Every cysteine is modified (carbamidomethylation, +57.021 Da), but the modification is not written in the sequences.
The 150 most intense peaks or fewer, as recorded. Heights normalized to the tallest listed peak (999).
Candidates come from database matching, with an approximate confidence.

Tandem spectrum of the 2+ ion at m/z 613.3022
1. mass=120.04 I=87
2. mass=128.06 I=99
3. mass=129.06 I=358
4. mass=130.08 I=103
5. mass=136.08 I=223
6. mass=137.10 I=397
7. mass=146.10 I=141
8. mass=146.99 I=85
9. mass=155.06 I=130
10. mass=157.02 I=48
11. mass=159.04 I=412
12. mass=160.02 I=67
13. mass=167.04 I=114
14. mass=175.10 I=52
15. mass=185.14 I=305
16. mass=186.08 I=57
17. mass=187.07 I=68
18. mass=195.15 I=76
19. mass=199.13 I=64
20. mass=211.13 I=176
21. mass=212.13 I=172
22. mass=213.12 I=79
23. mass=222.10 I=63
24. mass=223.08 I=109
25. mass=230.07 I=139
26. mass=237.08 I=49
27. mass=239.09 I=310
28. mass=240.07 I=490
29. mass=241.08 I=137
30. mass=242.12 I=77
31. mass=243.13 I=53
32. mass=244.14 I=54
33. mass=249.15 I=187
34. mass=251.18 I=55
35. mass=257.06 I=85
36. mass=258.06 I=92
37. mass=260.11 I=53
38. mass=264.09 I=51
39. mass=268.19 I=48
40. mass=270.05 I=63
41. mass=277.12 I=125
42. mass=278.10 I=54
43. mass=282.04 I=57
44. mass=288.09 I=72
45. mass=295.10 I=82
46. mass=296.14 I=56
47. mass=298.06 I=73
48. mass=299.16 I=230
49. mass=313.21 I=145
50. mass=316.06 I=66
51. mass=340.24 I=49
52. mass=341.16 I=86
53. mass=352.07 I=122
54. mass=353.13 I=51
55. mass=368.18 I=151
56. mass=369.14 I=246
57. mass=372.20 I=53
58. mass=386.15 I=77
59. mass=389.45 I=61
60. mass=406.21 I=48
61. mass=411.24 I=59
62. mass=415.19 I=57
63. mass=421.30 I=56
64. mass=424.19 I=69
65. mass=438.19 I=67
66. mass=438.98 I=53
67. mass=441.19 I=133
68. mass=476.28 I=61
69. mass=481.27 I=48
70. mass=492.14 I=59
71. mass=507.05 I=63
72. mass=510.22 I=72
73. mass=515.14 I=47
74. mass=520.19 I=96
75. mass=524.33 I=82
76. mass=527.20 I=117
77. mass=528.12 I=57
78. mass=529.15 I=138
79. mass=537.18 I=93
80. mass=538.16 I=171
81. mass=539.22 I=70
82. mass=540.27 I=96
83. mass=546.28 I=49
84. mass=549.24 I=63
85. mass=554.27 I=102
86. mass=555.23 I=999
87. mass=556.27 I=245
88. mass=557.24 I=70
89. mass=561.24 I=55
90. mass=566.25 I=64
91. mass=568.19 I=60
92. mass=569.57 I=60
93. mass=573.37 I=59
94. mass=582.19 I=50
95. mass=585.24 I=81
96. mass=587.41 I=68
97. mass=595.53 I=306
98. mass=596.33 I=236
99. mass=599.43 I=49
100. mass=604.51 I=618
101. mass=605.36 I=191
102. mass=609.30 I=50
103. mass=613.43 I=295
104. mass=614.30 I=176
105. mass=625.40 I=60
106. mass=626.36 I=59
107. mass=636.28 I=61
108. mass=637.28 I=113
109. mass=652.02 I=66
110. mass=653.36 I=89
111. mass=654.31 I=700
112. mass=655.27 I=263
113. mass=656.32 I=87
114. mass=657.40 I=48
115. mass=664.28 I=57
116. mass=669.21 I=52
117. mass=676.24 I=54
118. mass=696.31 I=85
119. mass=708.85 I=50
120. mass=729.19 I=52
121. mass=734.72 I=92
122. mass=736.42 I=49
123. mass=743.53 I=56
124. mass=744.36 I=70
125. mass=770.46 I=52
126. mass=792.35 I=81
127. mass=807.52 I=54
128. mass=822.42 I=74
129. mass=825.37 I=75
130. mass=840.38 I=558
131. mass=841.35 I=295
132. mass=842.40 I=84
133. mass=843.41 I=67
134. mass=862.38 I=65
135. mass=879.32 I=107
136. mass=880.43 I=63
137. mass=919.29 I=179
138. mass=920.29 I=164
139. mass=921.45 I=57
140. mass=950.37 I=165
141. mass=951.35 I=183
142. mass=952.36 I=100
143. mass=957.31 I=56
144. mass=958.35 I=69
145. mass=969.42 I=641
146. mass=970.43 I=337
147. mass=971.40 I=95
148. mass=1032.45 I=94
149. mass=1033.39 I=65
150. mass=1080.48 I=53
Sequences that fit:
1. QQEWVNQQR(+10.01)	almost certain, 99%
Modifications: a heavy SILAC label on R9
Precursor mass error: +1.9 ppm
Share of listed intensity explained: 40%
Protein: Serine/threonine-protein kinase tousled-like 1 (TLK1, Q9UKI8)
Neutral mass: 1224.590 Da
Fragment ions:
159.04 immonium W
167.04 y1-H2O
185.14 y1
239.09 b2-H2O
240.07 b2-NH3
257.06 b2
295.10 y2-H2O
313.21 y2
368.18 b3-H2O
369.14 b3-NH3
386.15 b3
424.19 y3-NH3
441.19 y3
554.27 b4-H2O
555.23 y4
556.27 y4 13C
604.51 p-H2O²⁺
637.28 y5-NH3
654.31 y5
655.27 y5 13C
840.38 y6
841.35 y6 13C
969.42 y7
970.43 y7 13C
1080.48 y8-NH3

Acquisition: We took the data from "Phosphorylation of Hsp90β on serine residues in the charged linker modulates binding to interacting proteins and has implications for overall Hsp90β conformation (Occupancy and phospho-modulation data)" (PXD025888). In terms of species, the sample is from Homo sapiens. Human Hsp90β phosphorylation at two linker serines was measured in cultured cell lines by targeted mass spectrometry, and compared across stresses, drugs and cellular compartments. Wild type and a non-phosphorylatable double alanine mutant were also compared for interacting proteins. Data were collected on Orbitrap Fusion. Low-resolution MS/MS; allow 0.5 m/z on fragment masses.